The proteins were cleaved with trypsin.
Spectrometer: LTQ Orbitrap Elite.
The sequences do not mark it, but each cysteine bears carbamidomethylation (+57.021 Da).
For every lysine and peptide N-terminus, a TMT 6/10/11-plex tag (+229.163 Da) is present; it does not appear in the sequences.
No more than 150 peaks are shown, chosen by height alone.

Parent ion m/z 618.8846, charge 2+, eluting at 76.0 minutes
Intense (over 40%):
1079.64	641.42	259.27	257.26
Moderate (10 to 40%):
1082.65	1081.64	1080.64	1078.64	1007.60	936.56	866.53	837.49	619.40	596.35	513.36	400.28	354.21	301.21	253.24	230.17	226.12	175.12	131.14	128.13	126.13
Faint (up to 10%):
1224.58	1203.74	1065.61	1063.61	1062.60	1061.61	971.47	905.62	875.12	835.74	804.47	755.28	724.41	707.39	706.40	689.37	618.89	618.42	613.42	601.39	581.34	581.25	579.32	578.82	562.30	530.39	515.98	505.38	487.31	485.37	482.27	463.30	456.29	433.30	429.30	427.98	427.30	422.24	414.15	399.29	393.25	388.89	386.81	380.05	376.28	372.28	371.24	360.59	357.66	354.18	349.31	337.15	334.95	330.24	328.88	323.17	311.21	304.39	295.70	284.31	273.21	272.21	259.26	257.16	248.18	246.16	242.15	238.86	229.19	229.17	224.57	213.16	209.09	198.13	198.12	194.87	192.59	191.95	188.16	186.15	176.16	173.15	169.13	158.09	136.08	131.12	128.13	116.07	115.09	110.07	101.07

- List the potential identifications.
  AVLQPQPVR - 99%

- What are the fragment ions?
  y1 at 175.12; y3 at 371.24; y5 at 596.35; y6 at 724.41; y7 at 837.49; y8 at 936.56; b1 at 301.21; b2 at 400.28; b3 at 513.36; b4 at 641.42; b6 at 866.53; y1-NH3 at 158.09; y2-NH3 at 257.16; y3-NH3 at 354.21; y4-NH3 at 482.27; y5-NH3 at 579.32; y6-NH3 at 707.39; a1 at 273.21; a2 at 372.28; a3 at 485.37; a4 at 613.42; precursor++ at 618.89; int PQP at 323.17; int QPQ at 354.18; int PQPV at 422.24; Imm-Q at 101.07; cleaved tag at 230.17; reporter at 126.13; reporter at 128.13; reporter at 128.13; reporter at 131.14

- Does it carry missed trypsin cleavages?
  The peptide contains none.